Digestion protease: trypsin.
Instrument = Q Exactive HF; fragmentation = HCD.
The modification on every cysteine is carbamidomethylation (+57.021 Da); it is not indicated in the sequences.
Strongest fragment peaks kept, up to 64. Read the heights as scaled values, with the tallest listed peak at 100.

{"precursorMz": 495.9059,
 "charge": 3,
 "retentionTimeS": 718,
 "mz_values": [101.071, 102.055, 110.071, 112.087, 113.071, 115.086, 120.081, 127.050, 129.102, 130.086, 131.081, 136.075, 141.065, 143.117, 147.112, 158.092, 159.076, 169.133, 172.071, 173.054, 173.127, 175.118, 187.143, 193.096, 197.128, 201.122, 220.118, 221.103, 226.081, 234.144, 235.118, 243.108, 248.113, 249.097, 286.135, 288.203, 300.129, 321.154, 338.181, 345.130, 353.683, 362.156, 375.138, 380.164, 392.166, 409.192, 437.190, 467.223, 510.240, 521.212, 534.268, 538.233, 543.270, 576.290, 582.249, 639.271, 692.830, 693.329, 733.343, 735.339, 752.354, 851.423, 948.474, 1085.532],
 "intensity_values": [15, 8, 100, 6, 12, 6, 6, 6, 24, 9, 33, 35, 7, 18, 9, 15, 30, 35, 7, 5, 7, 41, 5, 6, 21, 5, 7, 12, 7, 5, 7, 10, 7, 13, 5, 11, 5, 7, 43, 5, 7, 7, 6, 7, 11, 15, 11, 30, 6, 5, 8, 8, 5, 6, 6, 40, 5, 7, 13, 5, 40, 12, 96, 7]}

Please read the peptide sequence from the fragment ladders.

A precursor at m/z 495.9059 with charge 3+ means a neutral mass of 1484.696 Da.

y fragments, read from the C-terminus, starting with one water and one proton (19.018):
y1 175.118: +156.100 = R
y2 338.181: +163.063 = Y
y3 467.223: +129.042 = E
y4 582.249: +115.026 = D
y5 639.271: +57.022 = G
y6 752.354: +113.083 = L/I
y7 851.423: +99.069 = V
y8 948.474: +97.051 = P
y9 1085.532: +137.058 = H
Taking the last y ion from MH+ leaves 400.17 = a gap, left open

b series, reading in from the N-terminus, initial value a proton (1.007):
b2 159.076: +158.069 = possibly A + S, or G + T
b(n) 538.233: +379.157 = a gap, left open

From b 159.076, y 1085.532 and the neutral mass: 242.10 = possibly N + Q

Together the steps give {158.069}{242.10}HPVLGDEYR, with each open stretch written as its mass. Mass does not tell L from I, so L stands for either.

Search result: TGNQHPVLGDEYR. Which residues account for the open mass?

- TG: calculated 158.069, observed 158.069
- NQ: calculated 242.102, observed 242.10
Whole peptide: calculated 1484.701 Da, measured 1484.696.

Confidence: confident, 99%
Fragment assignments: Imm-Q (101.071) | Imm-E (102.055) | Imm-H (110.071) | Imm-R-NH3 (112.087) | a2 (131.081) | Imm-Y (136.075) | b2-H2O (141.065) | y1-NH3 (158.092) | b2 (159.076) | PV-CO internal (169.133) | GN internal (172.071) | GD internal (173.054) | y1 (175.118) | PV internal (197.128) | HP internal (235.118) | NQ internal (243.108) | GNQ internal (300.129) | y2-NH3 (321.154) | y2 (338.181) | NQH internal (380.164) | GNQH internal (437.190) | y3 (467.223) | a5 (510.240) | b5-NH3 (521.212) | y9-H2O^2 (534.268) | b5 (538.233) | y9^2 (543.270) | y4 (582.249) | y5 (639.271) | y12^2 (692.830) | y12^2+i (693.329) | y6 (752.354) | y7 (851.423) | y8 (948.474) | y9 (1085.532)